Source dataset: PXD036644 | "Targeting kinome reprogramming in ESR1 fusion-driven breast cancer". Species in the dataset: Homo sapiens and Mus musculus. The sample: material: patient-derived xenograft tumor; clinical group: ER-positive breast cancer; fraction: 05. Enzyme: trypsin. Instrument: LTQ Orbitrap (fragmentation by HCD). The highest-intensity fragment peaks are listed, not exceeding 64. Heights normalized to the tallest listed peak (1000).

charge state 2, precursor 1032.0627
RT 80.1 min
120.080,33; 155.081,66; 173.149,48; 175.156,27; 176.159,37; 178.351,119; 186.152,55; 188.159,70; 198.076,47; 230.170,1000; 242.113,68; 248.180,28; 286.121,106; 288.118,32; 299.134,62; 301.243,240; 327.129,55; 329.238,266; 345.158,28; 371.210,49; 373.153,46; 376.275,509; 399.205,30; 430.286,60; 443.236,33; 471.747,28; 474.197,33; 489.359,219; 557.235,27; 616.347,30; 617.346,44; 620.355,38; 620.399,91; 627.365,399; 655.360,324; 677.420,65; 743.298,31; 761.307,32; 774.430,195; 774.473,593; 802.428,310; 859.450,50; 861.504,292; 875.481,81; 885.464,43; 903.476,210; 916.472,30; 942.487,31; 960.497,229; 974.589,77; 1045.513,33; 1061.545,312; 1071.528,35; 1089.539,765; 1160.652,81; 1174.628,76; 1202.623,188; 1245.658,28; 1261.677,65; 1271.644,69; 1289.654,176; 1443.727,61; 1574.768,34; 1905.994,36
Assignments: 376.275 y1+, 489.359 y2+, 620.399 y3+, 677.420 y4+, 774.473 y5+, 861.504 y6+, 974.589 y7+, 1160.652 y9+, 329.238 b1+, 430.286 b2+, 655.360 b5+, 802.428 b6+, 903.476 b7+, 960.497 b8+, 1089.539 b9+, 1202.623 b10+, 1289.654 b11+, 1443.727 b13+, 1574.768 b14+, 885.464 b7-H2O+, 942.487 b8-H2O+, 1071.528 b9-H2O+, 1271.644 b11-H2O+, 301.243 a1+, 627.365 a5+, 774.430 a6+, 875.481 a7+, 1061.545 a9+, 1174.628 a10+, 155.081 PG internal, 242.113 SPG internal, 286.121 PGM internal, 288.118 TGE internal, 327.129 TN[Ammonia-loss]GA internal, 373.153 N[Ammonia-loss]GAF internal, 399.205 PGMI internal, 120.080 immonium F, 230.170 intact tag
Peptide: [TMT6plex]-VTN[Ammonia-loss]GAFTGEISPGMIK[TMT6plex]
Estimated confidence: moderate
Other possibilities: n/a